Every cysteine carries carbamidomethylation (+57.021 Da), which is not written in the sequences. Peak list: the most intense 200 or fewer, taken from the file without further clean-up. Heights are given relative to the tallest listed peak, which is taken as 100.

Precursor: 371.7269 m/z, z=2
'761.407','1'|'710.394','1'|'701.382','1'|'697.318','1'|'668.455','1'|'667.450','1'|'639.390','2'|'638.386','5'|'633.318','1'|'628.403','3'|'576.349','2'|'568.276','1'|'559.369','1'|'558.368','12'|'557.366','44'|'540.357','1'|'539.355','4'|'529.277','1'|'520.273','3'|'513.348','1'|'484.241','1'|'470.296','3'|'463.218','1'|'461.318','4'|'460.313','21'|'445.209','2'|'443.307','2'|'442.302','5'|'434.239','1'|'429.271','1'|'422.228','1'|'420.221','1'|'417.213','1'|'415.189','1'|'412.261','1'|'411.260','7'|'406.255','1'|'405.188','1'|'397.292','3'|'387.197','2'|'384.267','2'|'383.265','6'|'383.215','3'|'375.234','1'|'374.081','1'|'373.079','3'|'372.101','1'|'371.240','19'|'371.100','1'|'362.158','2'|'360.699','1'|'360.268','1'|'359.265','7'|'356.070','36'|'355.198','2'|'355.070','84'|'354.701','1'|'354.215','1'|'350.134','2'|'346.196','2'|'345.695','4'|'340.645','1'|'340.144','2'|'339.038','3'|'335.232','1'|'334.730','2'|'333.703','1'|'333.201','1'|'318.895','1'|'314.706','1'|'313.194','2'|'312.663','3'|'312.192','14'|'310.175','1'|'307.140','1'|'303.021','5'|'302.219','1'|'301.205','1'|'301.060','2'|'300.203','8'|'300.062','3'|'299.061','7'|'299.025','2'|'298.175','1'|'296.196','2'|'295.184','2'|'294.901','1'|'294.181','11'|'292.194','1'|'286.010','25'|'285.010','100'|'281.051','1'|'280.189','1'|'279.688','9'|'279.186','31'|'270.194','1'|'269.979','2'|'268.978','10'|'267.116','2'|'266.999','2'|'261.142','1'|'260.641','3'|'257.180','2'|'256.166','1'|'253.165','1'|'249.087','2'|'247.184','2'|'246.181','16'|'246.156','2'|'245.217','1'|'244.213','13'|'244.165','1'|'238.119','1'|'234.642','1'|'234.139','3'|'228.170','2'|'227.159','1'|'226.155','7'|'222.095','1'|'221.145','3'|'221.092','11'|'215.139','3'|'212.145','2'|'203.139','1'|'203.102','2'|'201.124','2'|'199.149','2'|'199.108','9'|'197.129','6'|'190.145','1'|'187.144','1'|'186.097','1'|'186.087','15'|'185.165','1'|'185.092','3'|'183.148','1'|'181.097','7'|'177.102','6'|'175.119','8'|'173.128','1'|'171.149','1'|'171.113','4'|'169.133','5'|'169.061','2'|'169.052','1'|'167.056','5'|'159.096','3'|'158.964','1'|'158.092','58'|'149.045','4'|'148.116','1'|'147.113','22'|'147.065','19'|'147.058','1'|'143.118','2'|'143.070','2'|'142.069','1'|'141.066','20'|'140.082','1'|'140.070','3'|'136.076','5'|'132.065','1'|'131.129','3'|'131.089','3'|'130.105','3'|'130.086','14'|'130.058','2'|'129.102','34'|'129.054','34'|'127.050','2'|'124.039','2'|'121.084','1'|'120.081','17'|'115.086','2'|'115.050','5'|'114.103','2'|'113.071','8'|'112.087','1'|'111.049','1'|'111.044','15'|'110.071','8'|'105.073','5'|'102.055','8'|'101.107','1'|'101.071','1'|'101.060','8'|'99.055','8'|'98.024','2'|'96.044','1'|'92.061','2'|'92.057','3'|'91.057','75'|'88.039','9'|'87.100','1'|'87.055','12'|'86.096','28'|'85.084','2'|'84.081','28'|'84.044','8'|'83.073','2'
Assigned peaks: y1 +K = 147.113, y2 +V = 246.181, y3 +I = 359.265, y4 +T = 460.313, y5 +P = 557.366, y5^2 = 279.186, y6 +A = 628.403, y6^2 = 314.706, b2 +NA = 186.087, y1-H2O = 129.102, y1-NH3 = 130.086, y2-H2O = 228.170, y4-H2O = 442.302, y5-H2O = 539.355, b2-NH3 = 169.061, a1 = 87.055, a2 = 158.092, int. PTI-H2O = 294.181, int. PTI = 312.192, int. PTIV = 411.260, imm. K-NH3 = 84.081, imm. L/I = 86.096, imm. K = 101.107, imm. K-NH3 M+1 = 85.084, imm. L/I M+1 = 87.100, y1-H2O M+1 = 130.105, y1-NH3 M+1 = 131.089, y1 M+1 = 148.116, a2 M+1 = 159.096, y2 M+1 = 247.184, y5^2 M+1 = 279.688, y5^2 M+2 = 280.189, int. PTI-H2O M+1 = 295.184, int. PTI M+1 = 313.194, y3 M+1 = 360.268, int. PTIV M+1 = 412.261, y4-H2O M+1 = 443.307, y4 M+1 = 461.318, y5-H2O M+1 = 540.357, y5 M+1 = 558.368, y5 M+2 = 559.369
Match: NAPTIVK (99%)
Molecular formula: C33H59N9O10 | Calculated monoisotopic mass: 741.4385 Da | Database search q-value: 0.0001

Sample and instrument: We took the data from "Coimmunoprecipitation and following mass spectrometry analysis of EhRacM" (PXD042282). Organism of origin: Entamoeba histolytica HM-1:IMSS. Sample conditions: strain: HM-1:IMSS; material: trophozoites; genotype: empty vector (pEhEx-HA mock); treatment: DSP crosslinking; medium: BIS medium; extract: anti-HA co-immunoprecipitation eluate. The digestion used trypsin. The instrument used was Orbitrap Fusion Lumos.